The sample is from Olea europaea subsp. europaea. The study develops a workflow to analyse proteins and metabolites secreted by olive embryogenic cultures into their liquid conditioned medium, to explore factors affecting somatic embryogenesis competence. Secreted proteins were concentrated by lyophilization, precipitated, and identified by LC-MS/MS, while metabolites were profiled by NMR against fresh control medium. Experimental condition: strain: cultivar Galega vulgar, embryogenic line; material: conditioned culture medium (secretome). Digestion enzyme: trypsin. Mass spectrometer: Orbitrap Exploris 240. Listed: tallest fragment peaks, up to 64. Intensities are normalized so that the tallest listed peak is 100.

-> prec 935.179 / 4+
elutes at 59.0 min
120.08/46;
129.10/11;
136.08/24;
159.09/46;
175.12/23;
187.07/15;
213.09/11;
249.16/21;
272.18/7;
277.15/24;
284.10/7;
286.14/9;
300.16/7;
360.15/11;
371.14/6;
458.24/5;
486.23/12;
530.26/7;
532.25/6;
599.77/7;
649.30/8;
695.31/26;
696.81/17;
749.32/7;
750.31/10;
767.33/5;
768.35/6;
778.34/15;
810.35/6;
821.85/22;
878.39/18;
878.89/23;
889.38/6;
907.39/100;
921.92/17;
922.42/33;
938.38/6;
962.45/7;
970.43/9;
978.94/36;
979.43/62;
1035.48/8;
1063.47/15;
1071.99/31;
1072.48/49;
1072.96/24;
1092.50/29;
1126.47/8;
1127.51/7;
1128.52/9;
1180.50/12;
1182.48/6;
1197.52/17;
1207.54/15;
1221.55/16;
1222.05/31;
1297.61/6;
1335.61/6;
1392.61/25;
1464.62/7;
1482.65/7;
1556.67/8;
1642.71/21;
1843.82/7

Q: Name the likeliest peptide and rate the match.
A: IYMGNTSPDFAVGELWNSLSYGQDGKPDYNQDR
ID confidence: 99%
Alternative assignments: nothing close

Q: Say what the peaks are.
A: 175.12: y1; 532.25: y4; 695.31: y5; 810.35: y6; 907.39: y7; 1035.48: y8; 1092.50: y9; 1207.54: y10; 1335.61: y11; 1392.61: y12; 696.81: y12^2+; 778.34: y13^2+; 1642.71: y14; 821.85: y14^2+; 878.39: y15^2+; 921.92: y16^2+; 978.94: y17^2+; 1071.99: y18^2+; 1128.52: y19^2+; 1221.55: y21^2+; 277.15: b2; 767.33: b7; 979.43: b9; 1126.47: b10; 1197.52: b11; 1482.65: b14; 889.38: y7-18; 970.43: y17-17^2+; 1063.47: y18-17^2+; 1297.61: y23-18^2+; 749.32: b7-18; 750.31: b7-17; 1180.50: b11-17; 249.16: a2; 187.07: internal GE; 213.09: internal PD; 286.14: internal TSP; 360.15: internal PDF; 530.26: internal PDFAV; 120.08: F immonium; 136.08: Y immonium; 159.09: W immonium; 878.89: y15^2+ M+1; 922.42: y16^2+ M+1; 1222.05: y21^2+ M+1

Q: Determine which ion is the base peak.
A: m/z 907.39: y7, the last 7 residues (PDYNQDR), charge 1+.

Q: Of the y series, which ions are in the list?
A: y1, y4, y5, y6, y7, y8, y9, y10, y11, y12, y13, y14, y15, y16, y17, y18, y19 and y21.

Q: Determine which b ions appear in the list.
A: b2, b7, b9, b10, b11 and b14.

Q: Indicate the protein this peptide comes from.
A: Alpha-amylase (OLEA9_A107888, A0A8S0PKP6), residues 215 to 247.